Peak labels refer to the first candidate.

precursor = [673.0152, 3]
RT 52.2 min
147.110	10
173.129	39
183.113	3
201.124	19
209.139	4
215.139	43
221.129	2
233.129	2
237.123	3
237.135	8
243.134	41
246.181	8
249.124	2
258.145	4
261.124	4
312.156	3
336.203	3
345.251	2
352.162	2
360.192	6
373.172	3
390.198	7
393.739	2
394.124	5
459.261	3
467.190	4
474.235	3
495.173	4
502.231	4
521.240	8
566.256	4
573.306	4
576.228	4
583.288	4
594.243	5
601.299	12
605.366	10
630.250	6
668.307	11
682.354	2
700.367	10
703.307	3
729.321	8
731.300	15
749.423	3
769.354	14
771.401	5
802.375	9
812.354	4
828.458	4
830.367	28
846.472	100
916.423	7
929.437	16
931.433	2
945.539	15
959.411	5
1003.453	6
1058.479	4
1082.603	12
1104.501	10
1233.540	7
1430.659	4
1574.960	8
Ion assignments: 147.110 is y1, 173.129 is y3 2+, 209.139 is int(VH-CO), 215.139 is a2, 233.129 is int(PY-CO), 237.135 is int(VH), 243.134 is b2, 246.181 is y2, 261.124 is int(PY), 336.203 is int(VHV), 345.251 is y3, 352.162 is int(DVH), 360.192 is int(PYV), 394.124 is int(YDD), 459.261 is int(PYVV), 467.190 is int(DDVH), 495.173 is int(TYDD), 502.231 is int(PGSPY), 601.299 is int(PGSPYV), 605.366 is y5, 749.423 is y7, 828.458 is y8-H2O, 846.472 is y8, 945.539 is y9, 1082.603 is y10
Top candidate: IEVTYDDVHVPGSPYVVK
Match probability: 99%
Mass error: +1.7 ppm
Explained intensity: 57%
Bond coverage: 9 of 17
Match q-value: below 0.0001
Observed mass: 2016.024 Da
Likely co-fragmented peptide: SLLNDNKETSFTFMNEK [z=3] - 201.124 is b2, 390.198 is y3, 521.240 is y4, 668.307 is y5, 769.354 is y6, 916.423 is y7, 1003.453 is y8, 1104.501 is y9, 1233.540 is y10

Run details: The sample was sourced from Schistosoma mansoni. The protein sample was treated with trypsin for digestion.